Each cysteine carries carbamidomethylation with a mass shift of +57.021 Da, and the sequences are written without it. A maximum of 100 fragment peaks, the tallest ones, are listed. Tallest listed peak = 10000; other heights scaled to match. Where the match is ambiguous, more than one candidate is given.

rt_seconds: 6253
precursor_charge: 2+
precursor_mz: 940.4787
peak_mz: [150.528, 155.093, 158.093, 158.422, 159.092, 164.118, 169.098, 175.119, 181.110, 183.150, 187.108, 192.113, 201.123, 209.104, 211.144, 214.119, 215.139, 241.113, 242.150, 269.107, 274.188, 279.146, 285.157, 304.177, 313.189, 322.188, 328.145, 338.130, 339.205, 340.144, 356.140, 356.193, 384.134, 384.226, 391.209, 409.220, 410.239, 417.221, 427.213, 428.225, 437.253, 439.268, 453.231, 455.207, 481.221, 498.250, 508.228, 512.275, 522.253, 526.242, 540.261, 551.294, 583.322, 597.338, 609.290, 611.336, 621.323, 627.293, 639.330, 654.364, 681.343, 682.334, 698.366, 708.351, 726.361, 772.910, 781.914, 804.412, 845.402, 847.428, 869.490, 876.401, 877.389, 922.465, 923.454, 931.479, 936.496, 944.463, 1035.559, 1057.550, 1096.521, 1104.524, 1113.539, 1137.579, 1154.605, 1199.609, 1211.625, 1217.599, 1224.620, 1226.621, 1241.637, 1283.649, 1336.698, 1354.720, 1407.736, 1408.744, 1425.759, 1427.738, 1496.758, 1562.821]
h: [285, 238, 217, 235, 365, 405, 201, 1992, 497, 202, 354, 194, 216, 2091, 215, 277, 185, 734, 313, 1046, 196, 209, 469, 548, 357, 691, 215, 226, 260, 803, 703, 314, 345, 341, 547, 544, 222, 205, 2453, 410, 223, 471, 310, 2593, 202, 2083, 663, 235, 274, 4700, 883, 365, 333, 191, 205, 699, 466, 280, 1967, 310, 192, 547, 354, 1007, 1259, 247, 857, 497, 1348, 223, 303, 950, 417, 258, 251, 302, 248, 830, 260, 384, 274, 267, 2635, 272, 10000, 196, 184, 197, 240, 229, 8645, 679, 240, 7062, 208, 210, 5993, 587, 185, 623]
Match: VSMHALSPIVYMNYVR (99%)
Elemental formula: C85H134N22O22S2
Monoisotopic mass: 1878.9484 Da
Mass error: -3.0 ppm
Share of listed intensity explained: 79%
Cleavages seen: 14 of 15
Protein's organism: Bombyx mori
Measured neutral mass: 1878.943 Da
Stretches of unproven order: V1-S2
Peaks accounted for:
mz,ion
175.119,y1
274.188,y2
437.253,y3
551.294,y4
682.334,y5
845.402,y6
944.463,y7
1057.550,y8
1154.605,y9
1241.637,y10
621.323,y10++
1354.720,y11
1425.759,y12
1562.821,y13
781.914,y13++
847.428,y14++
187.108,b2
455.207,b4
526.242,b5
639.330,b6
726.361,b7
936.496,b9
1035.559,b10
158.093,y1-NH3
1137.579,y9-NH3
1224.620,y10-NH3
1336.698,y11-H2O
1407.736,y12-H2O
1408.744,y12-NH3
772.910,y13-H2O++
169.098,b2-H2O
508.228,b5-H2O
708.351,b7-H2O
427.213,a4
498.250,a5
611.336,a6
698.366,a7
931.479,parent-H2O++
181.110,int. HA-CO
183.150,int. PI-CO
201.123,int. LS
209.104,int. HA
211.144,int. PI
241.113,int. MH-CO
269.107,int. MH
322.188,int. HAL
338.130,int. SMH-H2O
340.144,int. MHA
356.140,int. SMH
409.220,int. HALS
453.231,int. MHAL

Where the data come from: The sample was obtained from Bombyx mori. Conditions of this sample: material: whole animal; time: egg, freshly laid (white); stage: egg. Cleavage enzyme: trypsin. Instrument: Orbitrap Exploris 480 (fragmentation by HCD).